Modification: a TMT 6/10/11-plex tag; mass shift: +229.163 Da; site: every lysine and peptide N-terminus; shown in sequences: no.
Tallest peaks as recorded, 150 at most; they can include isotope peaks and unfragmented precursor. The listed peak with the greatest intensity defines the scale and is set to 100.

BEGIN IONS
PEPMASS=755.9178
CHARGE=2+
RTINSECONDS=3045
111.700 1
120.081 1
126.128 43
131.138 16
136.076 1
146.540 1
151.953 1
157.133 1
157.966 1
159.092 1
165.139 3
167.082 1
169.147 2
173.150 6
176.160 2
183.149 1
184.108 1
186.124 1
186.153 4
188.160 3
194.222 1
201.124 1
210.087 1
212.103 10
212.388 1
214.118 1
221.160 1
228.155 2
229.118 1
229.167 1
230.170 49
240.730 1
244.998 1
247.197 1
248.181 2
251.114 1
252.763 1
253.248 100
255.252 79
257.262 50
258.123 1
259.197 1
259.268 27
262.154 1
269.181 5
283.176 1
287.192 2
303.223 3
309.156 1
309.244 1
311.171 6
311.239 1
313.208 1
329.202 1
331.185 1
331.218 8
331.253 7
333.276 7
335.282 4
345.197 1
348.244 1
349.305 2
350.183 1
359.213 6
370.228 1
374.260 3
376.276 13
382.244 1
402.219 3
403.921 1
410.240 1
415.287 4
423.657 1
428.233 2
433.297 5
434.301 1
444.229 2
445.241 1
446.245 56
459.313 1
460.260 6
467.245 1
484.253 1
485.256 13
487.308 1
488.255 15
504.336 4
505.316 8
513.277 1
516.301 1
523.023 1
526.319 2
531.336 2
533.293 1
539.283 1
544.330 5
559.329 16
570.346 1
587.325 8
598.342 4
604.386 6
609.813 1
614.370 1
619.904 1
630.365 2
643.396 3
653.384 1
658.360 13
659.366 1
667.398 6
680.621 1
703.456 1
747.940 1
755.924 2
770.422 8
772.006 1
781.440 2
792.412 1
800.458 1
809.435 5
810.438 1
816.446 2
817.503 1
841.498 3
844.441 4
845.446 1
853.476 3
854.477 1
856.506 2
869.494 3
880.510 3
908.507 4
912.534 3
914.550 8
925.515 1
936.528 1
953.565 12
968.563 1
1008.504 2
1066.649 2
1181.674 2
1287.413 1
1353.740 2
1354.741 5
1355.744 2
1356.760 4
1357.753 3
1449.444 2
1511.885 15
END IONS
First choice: EEVAWYAGK - secure
Mods: only the fixed ones
Calculated monoisotopic mass: 1509.8233 Da
Bond coverage: 8 of 8
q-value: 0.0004
Observed mass: 1509.821 Da
Stretches of unproven order: none
Interpreted peaks: 126.128 reporter ion, 131.138 reporter ion, 136.076 imm(Y), 159.092 imm(W), 230.170 tag ion, 331.218 a1, 359.213 b1, 376.276 y1, 415.287 y2-18, 433.297 y2, 434.301 y2 isotope, 460.260 a2, 487.308 y3-17, 488.255 b2, 504.336 y3, 559.329 a3, 587.325 b3, 630.365 a4, 658.360 b4, 659.366 b4 isotope, 667.398 y4, 755.924 parent^2, 816.446 a5, 844.441 b5, 845.446 b5 isotope, 853.476 y5, 854.477 y5 isotope

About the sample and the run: Taxonomy: Lathyrus oleraceus subsp. oleraceus. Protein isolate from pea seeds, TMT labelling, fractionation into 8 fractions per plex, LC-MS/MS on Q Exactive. Recorded for this sample: material: seed protein isolate. Protein digestion was performed with trypsin. Analysis was carried out on Q Exactive.